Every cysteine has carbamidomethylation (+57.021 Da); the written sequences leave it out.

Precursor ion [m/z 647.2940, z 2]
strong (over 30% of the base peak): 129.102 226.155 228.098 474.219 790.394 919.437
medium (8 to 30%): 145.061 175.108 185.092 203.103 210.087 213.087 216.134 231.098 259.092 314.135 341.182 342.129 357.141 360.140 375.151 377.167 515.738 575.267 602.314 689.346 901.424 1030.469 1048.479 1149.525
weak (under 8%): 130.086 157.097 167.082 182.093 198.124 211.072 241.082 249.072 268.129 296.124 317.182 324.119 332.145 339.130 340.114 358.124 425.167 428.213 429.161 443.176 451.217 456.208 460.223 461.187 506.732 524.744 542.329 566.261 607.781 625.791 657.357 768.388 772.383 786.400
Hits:
1. (carb)-TTEETSKPKDD (0.99)
Molecular formula: C51H84N14O25 | Calculated monoisotopic mass: 1292.5732 Da | Intensity explained: 73% | Cleavages seen: 9 of 10 | Protein's organism: Homo sapiens | Observed mass: 1292.573 Da | Stretches of unproven order: none
Ions assigned: b1+ 145.061; SK-H2O internal 198.124; TE-CO internal 203.103; TE-H2O internal 213.087; SK internal 216.134; KP internal 226.155; b2-H2O+ 228.098; TE internal 231.098; EE-H2O internal 241.082; y2+ 249.072; EE internal 259.092; TSK internal 317.182; PKD internal 341.182; b3-H2O+ 357.141; y3-NH3+ 360.140; b3+ 375.151; y3+ 377.167; y8-H2O++ 451.217; y4-H2O+ 456.208; y8++ 460.223; TEET internal 461.187; y4+ 474.219; y9-H2O++ 515.738; y9++ 524.744; y10-H2O++ 566.261; y10++ 575.267; y5+ 602.314; y6+ 689.346; y7-H2O+ 772.383; y7+ 790.394; y8-H2O+ 901.424; y8+ 919.437; y9-H2O+ 1030.469; y9+ 1048.479; y10+ 1149.525

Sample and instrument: This sample is of Homo sapiens origin. Recorded for this sample: clinical group: histologically normal; time: adult; material: CD4+ T cells; extract: basic reversed-phase peptide fractionation; method: basic reversed-phase fractionation, LTQ Orbitrap Elite; fraction: 18. Fragmentation used: HCD.